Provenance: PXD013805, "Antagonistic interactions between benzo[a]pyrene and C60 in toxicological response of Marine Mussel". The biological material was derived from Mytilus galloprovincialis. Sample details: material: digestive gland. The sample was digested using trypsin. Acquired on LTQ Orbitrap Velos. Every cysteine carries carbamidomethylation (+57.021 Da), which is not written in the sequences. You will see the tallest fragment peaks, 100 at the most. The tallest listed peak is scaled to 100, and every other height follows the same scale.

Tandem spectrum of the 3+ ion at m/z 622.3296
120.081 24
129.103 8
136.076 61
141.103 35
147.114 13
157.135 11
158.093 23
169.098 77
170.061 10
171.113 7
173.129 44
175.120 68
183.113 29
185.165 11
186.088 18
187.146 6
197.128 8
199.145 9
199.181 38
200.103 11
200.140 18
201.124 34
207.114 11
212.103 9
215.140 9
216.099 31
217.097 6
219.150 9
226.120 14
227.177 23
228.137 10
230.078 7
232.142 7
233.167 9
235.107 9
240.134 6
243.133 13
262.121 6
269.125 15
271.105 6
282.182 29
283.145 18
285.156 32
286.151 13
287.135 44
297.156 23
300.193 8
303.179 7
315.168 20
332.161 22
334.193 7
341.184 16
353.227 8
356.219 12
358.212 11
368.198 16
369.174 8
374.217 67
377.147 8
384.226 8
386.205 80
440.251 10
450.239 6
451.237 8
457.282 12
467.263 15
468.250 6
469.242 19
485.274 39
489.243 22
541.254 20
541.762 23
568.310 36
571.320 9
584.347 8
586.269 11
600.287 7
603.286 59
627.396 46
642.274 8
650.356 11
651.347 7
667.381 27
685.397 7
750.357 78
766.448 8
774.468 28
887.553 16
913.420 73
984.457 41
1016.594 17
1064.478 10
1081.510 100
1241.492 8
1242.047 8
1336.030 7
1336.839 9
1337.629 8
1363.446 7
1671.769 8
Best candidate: VTNAVVTVPAYFNDAQR
Assignment confidence: secure
Chemical formula: C83H129N23O26 | Precursor error: +10.2 ppm | Precursor neutral mass: 1863.967 Da | Residues the ladder does not order: V1-T2
Explained peaks: 1081.510 is y9, 386.205 is b4, 750.357 is y6, 169.098 is internal PA, 913.420 is y7, 175.120 is y1, 374.217 is y3, 136.076 is imm(Y), 603.286 is y5, 287.135 is internal TNA, 173.129 is a2, 984.457 is y8, 485.274 is b5, 141.103 is internal PA-CO, 201.124 is b2, 285.156 is internal NAV, 216.099 is internal TN, 183.113 is b2-H2O, 282.182 is internal VVT-H2O, 667.381 is b7-H2O, 120.081 is imm(F), 158.093 is y1-NH3, 297.156 is b3-H2O, 332.161 is internal PAY, 489.243 is y4, 541.254 is y9^2+, 315.168 is b3, 186.088 is internal NA, 368.198 is b4-H2O, 467.263 is b5-H2O, 269.125 is internal TNA-H2O, 286.151 is y2-NH3, 457.282 is a5, 207.114 is internal AY-CO, 200.103 is internal AQ, 358.212 is a4, 1064.478 is y9-NH3, 235.107 is internal AY, 199.145 is internal VV, 584.347 is b6, 766.448 is b8-H2O, 384.226 is internal NAVV, 369.174 is b4-NH3, 300.193 is internal VVT, 377.147 is internal FND, 197.128 is internal VP, 230.078 is internal ND, 685.397 is b7, 303.179 is y2, 171.113 is internal AV, 468.250 is b5-NH3, 262.121 is internal FN